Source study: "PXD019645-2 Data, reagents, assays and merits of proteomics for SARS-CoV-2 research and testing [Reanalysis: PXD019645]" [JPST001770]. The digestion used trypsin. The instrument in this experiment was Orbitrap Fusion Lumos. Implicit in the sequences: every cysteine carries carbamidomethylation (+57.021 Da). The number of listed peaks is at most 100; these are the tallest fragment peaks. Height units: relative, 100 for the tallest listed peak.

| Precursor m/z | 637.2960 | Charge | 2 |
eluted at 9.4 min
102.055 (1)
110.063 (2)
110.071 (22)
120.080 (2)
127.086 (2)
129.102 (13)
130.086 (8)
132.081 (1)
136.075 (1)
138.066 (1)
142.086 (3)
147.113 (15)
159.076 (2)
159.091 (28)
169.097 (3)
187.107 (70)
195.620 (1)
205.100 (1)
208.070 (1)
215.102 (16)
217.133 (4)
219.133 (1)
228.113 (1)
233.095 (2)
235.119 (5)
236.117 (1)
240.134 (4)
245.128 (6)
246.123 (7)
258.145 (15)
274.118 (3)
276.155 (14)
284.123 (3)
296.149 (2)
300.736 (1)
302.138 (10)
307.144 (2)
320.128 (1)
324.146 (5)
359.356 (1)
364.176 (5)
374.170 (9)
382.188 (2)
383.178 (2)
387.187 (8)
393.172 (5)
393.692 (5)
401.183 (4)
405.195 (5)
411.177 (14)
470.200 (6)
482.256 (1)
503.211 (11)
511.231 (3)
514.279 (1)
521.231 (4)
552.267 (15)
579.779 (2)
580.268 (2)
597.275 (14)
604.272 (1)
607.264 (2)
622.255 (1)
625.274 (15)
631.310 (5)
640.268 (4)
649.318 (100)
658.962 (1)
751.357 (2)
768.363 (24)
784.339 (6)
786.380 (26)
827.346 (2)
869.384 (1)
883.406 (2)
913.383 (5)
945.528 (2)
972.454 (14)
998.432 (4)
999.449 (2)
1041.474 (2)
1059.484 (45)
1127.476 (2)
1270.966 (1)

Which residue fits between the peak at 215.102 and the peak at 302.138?
Gap of 87.036 observed, consistent with residue mass 87.032 for serine (S).

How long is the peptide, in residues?
Residues: 10.

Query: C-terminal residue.
K = lysine.

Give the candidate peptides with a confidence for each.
{"DVSWHPFEEK": "near certain"}

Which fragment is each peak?
649.318,y5
187.107,a2
1059.484,y8
159.091,immonium W
786.380,y6
768.363,y6-H2O
110.071,immonium H
215.102,b2
147.113,y1
258.145,y2-H2O
625.274,b5
552.267,y4
597.275,a5
972.454,y7
411.177,SWH internal
276.155,y2
129.102,y1-H2O
503.211,PFEE internal
302.138,b3
374.170,PFE internal
130.086,y1-NH3
387.187,y3-H2O
246.123,SW-CO internal
470.200,b4-H2O
245.128,PF internal
235.119,HP internal
393.692,y6²⁺
631.310,y5-H2O
405.195,y3
324.146,WH internal
998.432,b8
217.133,PF-CO internal
284.123,b3-H2O
511.231,HPFE internal
274.118,SW internal
1127.476,b9
296.149,WH-CO internal
607.264,b5-H2O
1041.474,y8-H2O
120.080,immonium F
579.779,y9²⁺
382.188,HPF internal
869.384,b7
102.055,immonium E